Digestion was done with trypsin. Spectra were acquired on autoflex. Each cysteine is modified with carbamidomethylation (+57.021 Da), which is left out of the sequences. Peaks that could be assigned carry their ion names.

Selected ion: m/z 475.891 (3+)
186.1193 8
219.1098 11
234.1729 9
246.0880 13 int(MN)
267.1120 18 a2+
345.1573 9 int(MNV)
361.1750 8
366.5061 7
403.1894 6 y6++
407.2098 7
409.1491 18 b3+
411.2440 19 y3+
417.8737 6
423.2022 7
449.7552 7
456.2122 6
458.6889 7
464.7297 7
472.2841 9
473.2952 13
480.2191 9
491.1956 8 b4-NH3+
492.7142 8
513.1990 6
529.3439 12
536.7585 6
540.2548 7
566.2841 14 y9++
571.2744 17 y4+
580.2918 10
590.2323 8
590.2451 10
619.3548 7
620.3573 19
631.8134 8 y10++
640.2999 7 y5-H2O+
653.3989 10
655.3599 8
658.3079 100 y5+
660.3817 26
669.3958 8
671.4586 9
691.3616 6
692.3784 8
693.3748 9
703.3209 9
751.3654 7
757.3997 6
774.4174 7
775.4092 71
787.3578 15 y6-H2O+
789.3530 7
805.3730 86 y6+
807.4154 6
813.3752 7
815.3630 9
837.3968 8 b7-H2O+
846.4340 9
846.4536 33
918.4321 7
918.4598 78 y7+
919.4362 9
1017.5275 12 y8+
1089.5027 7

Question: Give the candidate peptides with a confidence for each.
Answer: YMNVLFSCHVR [99%]

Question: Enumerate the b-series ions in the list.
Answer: b3.

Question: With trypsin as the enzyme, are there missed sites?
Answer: None present.

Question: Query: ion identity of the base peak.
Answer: m/z 658.3079, ion y5+, the last 5 residues (SCHVR), charge 1+.

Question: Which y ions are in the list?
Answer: y3, y4, y5, y6, y7, y8, y9 and y10.